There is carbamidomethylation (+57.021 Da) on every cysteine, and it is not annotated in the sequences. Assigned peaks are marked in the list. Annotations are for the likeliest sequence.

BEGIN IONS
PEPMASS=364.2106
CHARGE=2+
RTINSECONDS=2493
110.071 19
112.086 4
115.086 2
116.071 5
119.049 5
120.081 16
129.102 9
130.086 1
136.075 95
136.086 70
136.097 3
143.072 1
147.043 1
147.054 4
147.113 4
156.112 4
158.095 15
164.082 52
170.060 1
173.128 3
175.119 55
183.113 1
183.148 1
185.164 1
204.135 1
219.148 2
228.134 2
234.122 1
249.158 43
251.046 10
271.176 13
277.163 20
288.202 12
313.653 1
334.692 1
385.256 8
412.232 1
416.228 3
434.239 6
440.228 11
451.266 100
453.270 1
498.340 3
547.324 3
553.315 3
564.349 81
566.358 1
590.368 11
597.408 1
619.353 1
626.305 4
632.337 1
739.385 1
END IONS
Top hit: unknown
Precursor neutral mass: 726.407 Da

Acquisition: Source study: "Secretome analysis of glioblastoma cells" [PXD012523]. The sample was taken from Homo sapiens. Recorded for this sample: strain: LN308 glioblastoma cell line; material: conditioned medium (secretome); medium: serum-free DMEM; extract: ethanol-precipitated proteins, tryptic digest. Peptides were produced with trypsin as the protease. Acquired on Q Exactive.